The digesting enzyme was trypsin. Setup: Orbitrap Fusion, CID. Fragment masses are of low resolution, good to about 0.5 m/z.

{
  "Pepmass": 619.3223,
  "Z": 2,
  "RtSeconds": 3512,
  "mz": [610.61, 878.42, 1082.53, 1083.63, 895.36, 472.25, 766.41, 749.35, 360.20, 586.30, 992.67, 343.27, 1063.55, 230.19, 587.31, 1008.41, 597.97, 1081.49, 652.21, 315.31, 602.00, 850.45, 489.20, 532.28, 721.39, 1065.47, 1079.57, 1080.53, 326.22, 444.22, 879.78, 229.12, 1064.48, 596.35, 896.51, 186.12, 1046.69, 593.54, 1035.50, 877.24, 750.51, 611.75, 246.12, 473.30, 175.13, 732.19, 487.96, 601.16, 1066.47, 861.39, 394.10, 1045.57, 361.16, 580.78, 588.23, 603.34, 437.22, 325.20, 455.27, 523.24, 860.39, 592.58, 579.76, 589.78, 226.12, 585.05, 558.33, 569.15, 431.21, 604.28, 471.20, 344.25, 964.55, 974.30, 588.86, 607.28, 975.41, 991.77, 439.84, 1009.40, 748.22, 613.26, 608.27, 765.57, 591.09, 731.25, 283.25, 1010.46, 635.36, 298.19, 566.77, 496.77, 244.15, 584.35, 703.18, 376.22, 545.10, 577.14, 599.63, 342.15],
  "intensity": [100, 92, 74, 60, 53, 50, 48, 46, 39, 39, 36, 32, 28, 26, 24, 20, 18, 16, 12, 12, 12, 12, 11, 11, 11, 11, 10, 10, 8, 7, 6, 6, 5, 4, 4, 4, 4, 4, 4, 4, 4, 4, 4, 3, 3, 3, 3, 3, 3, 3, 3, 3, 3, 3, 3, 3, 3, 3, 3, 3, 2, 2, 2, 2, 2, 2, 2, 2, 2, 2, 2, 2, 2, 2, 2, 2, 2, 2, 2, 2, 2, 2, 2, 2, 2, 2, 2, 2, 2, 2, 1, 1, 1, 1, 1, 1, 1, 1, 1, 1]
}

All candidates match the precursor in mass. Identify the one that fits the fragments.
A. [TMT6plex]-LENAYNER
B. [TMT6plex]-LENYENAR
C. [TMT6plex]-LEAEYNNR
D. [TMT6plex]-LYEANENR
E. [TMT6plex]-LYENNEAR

B, that is, [TMT6plex]-LENYENAR. Matching the b and y ions to the spectrum gives 10 for A, 15 for B, 8 for C, 8 for D and 11 for E.

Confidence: confident
Fragment annotation: 175.13 -> y1; 229.12 -> y2-NH3; 246.12 -> y2; 315.31 -> a1; 343.27 -> b1; 360.20 -> y3; 361.16 -> y3 iso1; 444.22 -> a2; 471.20 -> y4-H2O; 472.25 -> b2; 473.30 -> b2 iso1; 489.20 -> y4; 558.33 -> a3; 586.30 -> b3; 610.61 -> parent-H2O++; 652.21 -> y5; 721.39 -> a4; 749.35 -> b4; 750.51 -> b4 iso1; 766.41 -> y6; 850.45 -> a5; 860.39 -> b5-H2O; 861.39 -> b5-NH3; 878.42 -> b5; 895.36 -> y7; 896.51 -> y7 iso1; 1035.50 -> a7; 1045.57 -> b7-H2O; 1063.55 -> b7; 1064.48 -> b7 iso1